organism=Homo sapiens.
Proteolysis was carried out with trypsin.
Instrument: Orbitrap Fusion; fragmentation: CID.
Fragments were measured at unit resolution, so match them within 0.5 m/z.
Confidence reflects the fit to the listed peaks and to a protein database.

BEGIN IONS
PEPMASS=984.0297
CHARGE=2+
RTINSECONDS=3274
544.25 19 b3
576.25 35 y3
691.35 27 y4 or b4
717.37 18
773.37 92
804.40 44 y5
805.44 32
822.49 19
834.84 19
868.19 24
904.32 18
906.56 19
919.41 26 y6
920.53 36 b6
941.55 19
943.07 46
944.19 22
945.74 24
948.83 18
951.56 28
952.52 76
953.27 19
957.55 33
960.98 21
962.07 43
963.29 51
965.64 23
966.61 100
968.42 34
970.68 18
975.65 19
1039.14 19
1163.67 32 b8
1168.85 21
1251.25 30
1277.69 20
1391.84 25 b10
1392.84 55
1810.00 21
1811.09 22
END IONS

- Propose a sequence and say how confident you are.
  1. [TMT6plex]-SGK[Acetyl]FTQQDIDEAK[TMT6plex], 99%

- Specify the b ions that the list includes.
  b3, b6, b8 and b10.

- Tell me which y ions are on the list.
  y3, y5 and y6.

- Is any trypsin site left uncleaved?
  No, none.